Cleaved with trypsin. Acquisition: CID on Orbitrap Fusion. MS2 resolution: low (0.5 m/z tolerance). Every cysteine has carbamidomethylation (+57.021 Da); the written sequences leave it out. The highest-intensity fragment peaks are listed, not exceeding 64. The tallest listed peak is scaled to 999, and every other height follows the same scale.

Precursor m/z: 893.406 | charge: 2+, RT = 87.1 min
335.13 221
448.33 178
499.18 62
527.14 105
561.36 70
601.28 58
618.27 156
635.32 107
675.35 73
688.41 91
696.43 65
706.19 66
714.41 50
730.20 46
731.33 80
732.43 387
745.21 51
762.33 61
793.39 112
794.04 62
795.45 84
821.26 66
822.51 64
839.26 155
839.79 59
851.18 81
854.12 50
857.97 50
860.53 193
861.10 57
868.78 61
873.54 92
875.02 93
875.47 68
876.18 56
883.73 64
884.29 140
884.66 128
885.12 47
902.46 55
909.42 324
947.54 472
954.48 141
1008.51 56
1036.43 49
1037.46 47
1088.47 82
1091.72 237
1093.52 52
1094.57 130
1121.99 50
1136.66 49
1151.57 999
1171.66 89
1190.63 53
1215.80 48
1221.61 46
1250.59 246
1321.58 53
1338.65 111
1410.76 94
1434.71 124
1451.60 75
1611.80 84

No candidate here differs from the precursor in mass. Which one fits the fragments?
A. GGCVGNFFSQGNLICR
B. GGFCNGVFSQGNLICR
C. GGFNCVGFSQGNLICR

Candidate C. Matches (b and y ions) = 12 for A, 13 for B and 17 for C.

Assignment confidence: confident
Fragment assignments: 335.13 y2+, 448.33 y3+, 561.36 y4+, 732.43 y6+, 860.53 y7+, 947.54 y8+, 1094.57 y9+, 1151.57 y10+, 1250.59 y11+, 1410.76 y12+, 635.32 b6+, 839.26 b8+, 1338.65 b13+, 1451.60 b14+, 1611.80 b15+, 714.41 y6-H2O+, 618.27 b6-NH3+, 822.51 b8-NH3+, 909.42 b9-NH3+, 1036.43 b10-H2O+, 1093.52 b11-H2O+, 1321.58 b13-NH3+, 1434.71 b14-NH3+, 884.29 parent-H2O++